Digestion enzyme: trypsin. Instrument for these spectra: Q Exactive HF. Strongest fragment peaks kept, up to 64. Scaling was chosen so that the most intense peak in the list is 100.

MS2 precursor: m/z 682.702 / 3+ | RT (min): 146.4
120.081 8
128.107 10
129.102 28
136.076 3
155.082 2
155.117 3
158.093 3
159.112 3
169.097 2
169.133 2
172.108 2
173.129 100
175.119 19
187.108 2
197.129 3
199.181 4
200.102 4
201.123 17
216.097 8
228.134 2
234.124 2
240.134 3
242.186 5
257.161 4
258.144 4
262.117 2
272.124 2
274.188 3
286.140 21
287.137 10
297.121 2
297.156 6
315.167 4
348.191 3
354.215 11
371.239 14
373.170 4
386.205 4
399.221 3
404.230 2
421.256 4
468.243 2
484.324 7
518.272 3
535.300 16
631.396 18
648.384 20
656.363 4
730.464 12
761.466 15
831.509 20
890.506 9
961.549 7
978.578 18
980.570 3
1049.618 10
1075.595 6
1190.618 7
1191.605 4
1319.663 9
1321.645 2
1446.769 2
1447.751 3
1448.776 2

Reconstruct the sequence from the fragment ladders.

The precursor is at m/z 682.702, its charge is 3+, and its neutral mass is 2045.084 Da.

The y-ion series, read from the C-terminus, with a start of 19.018 (water plus a proton):
y1 175.119: +156.101 = R
y2 274.188: +99.069 = V
y3 421.256: +147.068 = F
y4 535.300: +114.044 = N
y5 648.384: +113.084 = L/I
y6 761.466: +113.082 = L/I
y7 890.506: +129.040 = E
y8 961.549: +71.043 = A
y9 1075.595: +114.046 = N
y10 1190.618: +115.023 = a mass that would fit D
y11 1319.663: +129.045 = E
y12 1447.751: +128.088 = K
Delta (MH+ - last y): 598.34 = an unassigned stretch

Beginning at a proton (1.007), read the b ions from the N-terminus:
b2 201.123: +200.116 = tentatively L/I + S, or T + V, order unknown
b3 258.144: +57.021 = G
b4 373.170: +115.026 = D

Given the precursor mass, the b ion at 373.170 and the y ion at 1447.751 break bonds that are 226.18 apart: a mass that would fit L/I + L/I

These singly charged ions give only part of the sequence: <200.116>GD<226.18>KE<115.023>NAELLNFVR. Read L as L or I.

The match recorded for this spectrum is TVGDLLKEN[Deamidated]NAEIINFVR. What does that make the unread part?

TV weighs 200.116, for the gap of 200.116.
LL weighs 226.168, for the gap of 226.18.
N[Deamidated] weighs 115.027, for the gap of 115.023.
Total: 2045.079 Da calculated, 2045.084 Da from the precursor.

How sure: 90%
Also possible: TVGDLLKENN[Deamidated]AEIINFVR 10%
Explained peaks (first sequence):
120.081: immonium F
158.093: y1-NH3
173.129: a2
175.119: y1
201.123: b2
228.134: internal IN
234.124: internal NF-CO
240.134: b3-H2O
242.186: internal LK
257.161: y2-NH3
258.144: b3
262.117: internal NF
272.124: internal VGD
274.188: y2
286.140: internal GDL
373.170: b4
404.230: y3-NH3
421.256: y3
468.243: b5-H2O
518.272: y4-NH3
535.300: y4
648.384: y5
761.466: y6
890.506: y7
961.549: y8
1075.595: y9
1190.618: y10
1319.663: y11
1447.751: y12